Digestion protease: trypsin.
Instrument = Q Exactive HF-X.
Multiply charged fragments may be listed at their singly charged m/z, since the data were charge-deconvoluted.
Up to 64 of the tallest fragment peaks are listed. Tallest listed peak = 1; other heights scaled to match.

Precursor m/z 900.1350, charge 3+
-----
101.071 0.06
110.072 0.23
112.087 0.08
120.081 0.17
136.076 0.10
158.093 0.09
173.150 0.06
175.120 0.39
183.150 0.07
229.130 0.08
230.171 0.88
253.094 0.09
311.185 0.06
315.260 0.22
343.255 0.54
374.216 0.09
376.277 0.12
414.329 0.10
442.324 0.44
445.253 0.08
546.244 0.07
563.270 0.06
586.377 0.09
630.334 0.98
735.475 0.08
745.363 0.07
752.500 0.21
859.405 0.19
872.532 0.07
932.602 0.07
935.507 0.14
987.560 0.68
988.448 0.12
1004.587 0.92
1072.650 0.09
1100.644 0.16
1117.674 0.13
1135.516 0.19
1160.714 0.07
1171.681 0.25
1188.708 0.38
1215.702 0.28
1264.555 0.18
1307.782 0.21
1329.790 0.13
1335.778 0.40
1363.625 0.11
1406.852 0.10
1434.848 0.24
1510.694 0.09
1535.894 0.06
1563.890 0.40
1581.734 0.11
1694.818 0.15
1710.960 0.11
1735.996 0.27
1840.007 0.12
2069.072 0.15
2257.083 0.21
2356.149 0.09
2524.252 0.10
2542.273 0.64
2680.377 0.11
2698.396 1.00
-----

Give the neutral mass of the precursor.
Neutral mass: 2697.383 Da; formula: (m/z − 1.00728) × 3.

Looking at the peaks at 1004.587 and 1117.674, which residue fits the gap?
The gap equals 113.087 and corresponds to leucine or isoleucine (L/I), which has a residue mass of 113.084.

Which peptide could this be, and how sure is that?
(tmt)-LVPGRHDIAFVEFENDGQAGAAR
Posterior probability: 0.99

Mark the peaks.
y1 175.12 | y4 374.22 | y5 445.25 | y7 630.33 | y8 745.36 | y9 859.41 | y10 988.45 | y11 1135.52 | y12 1264.56 | y13 1363.63 | y14 1510.69 | y15 1581.73 | y16 1694.82 | y21 2257.08 | y22 2356.15 | b1 343.26 | b2 442.32 | b5 752.50 | b7 1004.59 | b8 1117.67 | b9 1188.71 | b10 1335.78 | b11 1434.85 | b12 1563.89 | b13 1710.96 | b14 1840.01 | b16 2069.07 | y1-NH3 158.09 | y2-NH3 229.13 | b5-NH3 735.48 | b6-NH3 872.53 | b7-NH3 987.56 | b8-NH3 1100.64 | b9-NH3 1171.68 | a1 315.26 | a2 414.33 | a9 1160.71 | a10 1307.78 | a11 1406.85 | a12 1535.89 | parent 2698.40 | int. HD 253.09 | int. PGR 311.19 | int. PGRHD 563.27 | imm(Q) 101.07 | imm(H) 110.07 | imm(R-NH3) 112.09 | imm(F) 120.08 | whole tag 230.17

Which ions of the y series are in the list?
y1, y4, y5, y7, y8, y9, y10, y11, y12, y13, y14, y15, y16, y21 and y22.

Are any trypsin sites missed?
The chain stayed uncut after R5, which makes 1.

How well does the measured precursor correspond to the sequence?
m/z calculated: 900.1348. Resulting error: +0.2 ppm.

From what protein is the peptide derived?
U2 small nuclear ribonucleoprotein B'' (SNRPB2, P08579), residues 182 to 204.